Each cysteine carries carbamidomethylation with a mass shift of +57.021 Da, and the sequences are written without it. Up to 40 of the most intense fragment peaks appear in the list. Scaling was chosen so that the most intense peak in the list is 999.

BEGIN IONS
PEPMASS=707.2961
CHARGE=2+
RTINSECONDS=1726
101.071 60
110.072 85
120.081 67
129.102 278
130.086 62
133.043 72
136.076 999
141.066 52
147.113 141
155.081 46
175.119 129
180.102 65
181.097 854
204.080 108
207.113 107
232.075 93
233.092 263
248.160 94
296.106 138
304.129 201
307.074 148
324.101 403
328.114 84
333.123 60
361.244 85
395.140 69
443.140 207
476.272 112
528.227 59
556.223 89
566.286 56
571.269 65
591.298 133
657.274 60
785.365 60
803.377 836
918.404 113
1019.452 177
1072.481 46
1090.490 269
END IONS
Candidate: YCATDPDDDLTK
Conf.: 99%
Next best: nothing close
Mods: only the fixed ones; Monoisotopic mass: 1412.5766 Da; Precursor mass error: +0.8 ppm; Observed mass: 1412.578 Da
Assigned peaks:
- 147.113: y1
- 248.160: y2
- 361.244: y3
- 476.272: y4
- 591.298: y5
- 803.377: y7
- 918.404: y8
- 1019.452: y9
- 1090.490: y10
- 324.101: b2
- 395.140: b3
- 129.102: y1-H2O
- 130.086: y1-NH3
- 785.365: y7-H2O
- 1072.481: y10-H2O
- 296.106: a2
- 204.080: internal CA-CO
- 232.075: internal CA
- 328.114: internal DPD
- 333.123: internal CAT
- 443.140: internal DPDD
- 556.223: internal PDDDL
- 657.274: internal PDDDLT
- 133.043: Imm-C(cam)
- 136.076: Imm-Y

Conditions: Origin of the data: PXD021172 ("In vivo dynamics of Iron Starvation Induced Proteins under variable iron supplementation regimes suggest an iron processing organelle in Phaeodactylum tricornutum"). The biological material was derived from Phaeodactylum tricornutum. Conditions of this sample: material: cells. Peptides were generated by digestion with trypsin. The data come from Q Exactive Plus.